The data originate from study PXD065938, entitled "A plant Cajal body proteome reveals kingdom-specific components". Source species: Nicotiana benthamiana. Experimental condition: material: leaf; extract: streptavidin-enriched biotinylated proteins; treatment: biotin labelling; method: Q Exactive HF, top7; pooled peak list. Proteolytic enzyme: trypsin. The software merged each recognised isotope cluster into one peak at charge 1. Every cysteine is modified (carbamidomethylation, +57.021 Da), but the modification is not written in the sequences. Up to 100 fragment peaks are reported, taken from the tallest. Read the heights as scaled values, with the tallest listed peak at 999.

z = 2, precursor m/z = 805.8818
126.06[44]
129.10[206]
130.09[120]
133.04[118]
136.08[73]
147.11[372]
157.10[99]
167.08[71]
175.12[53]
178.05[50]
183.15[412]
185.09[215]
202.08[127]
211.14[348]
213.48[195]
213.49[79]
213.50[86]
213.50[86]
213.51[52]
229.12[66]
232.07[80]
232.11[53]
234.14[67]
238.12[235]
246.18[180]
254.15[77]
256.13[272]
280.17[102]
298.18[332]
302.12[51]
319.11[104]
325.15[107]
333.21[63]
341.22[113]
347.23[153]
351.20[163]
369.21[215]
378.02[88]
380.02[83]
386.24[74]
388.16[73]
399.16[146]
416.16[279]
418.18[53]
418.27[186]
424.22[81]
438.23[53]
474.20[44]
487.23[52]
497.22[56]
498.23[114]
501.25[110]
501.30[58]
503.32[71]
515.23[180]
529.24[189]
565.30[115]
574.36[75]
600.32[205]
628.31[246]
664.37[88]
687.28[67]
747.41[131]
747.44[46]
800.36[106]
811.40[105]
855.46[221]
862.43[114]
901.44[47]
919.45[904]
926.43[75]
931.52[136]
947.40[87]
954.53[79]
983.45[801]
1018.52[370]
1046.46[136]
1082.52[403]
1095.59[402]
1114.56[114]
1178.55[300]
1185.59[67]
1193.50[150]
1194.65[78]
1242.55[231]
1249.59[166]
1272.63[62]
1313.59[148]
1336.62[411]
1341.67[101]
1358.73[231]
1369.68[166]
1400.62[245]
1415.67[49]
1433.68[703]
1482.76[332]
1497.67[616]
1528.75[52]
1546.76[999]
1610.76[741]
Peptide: LPSACVGDM(ox)VM(ox)ATVK (very high, 99%)
Mods: oxidation on M9 and oxidation on M11 | Chemical formula: C66H115N17O23S3 | Monoisotopic mass: 1609.7514 Da | Precursor mass error: -1.5 ppm | Matched intensity: 67% | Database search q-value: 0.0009 | Order taken from the database: none
Fragment ions: 129.10 = y1-H2O+; 130.09 = y1-NH3+; 133.04 = immonium C(cam); 147.11 = y1+; 183.15 = a2+; 211.14 = b2+; 238.12 = int PSA-H2O; 246.18 = y2+; 256.13 = int PSA; 280.17 = b3-H2O+; 298.18 = b3+; 319.11 = int SAC; 341.22 = a4+; 347.23 = y3+; 351.20 = b4-H2O+; 369.21 = b4+; 388.16 = int ACVG; 416.16 = int PSAC; 418.18 = int SACV; 418.27 = y4+; 501.25 = a5+; 501.30 = y5-CH4SO+; 515.23 = int PSACV; 529.24 = b5+; 565.30 = y5+; 600.32 = a6+; 628.31 = b6+; 664.37 = y6+; 747.41 = y7-CH4SO+; 800.36 = b8+; 811.40 = y7+; 862.43 = y8-CH4SO+; 919.45 = y9-CH4SO+; 926.43 = y8+; 947.40 = b9+; 983.45 = y9+; 1018.52 = y10-CH4SO+; 1046.46 = b10+; 1082.52 = y10+; 1178.55 = y11-CH4SO+; 1193.50 = b11+; 1242.55 = y11+; 1249.59 = y12-CH4SO+; 1313.59 = y12+; 1336.62 = y13-CH4SO+; 1400.62 = y13+; 1433.68 = y14-CH4SO+; 1497.67 = y14+; 1610.76 = parent+